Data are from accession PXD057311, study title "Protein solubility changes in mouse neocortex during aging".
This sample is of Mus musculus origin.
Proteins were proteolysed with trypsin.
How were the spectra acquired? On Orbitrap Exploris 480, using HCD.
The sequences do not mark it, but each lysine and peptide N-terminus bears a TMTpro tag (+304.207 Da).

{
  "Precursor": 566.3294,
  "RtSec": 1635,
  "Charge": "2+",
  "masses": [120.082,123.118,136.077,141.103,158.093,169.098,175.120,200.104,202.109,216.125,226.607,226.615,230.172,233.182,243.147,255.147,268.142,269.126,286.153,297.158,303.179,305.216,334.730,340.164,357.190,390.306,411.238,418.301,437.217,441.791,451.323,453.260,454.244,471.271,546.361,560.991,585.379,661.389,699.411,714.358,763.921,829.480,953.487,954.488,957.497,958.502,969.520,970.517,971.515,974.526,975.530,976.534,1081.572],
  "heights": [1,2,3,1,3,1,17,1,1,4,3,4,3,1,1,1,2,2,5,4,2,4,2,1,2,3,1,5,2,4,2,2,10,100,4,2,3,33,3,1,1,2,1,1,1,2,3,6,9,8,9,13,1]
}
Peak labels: 471.27 y4, 661.39 b3, 175.12 y1, 454.24 y4-NH3, 286.15 y2-NH3, 418.30 b1, 297.16 internal PAQ, 305.22 tag ion, 546.36 b2, 390.31 a1, 158.09 y1-NH3, 453.26 y4-H2O, 829.48 b5, 357.19 y3-NH3, 303.18 y2, 169.10 internal PA, 714.36 y6, 200.10 internal AQ, 141.10 internal PA-CO
Possible peptides:
- LQDPAQR (0.98)
Monoisotopic mass: 1130.6369 Da; Error: +6.5 ppm; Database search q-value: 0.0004; Source protein: Rho GTPase-activating protein 27 (Arhgap27, A2AB59); Position in protein: 777-783; Taxon: Mus musculus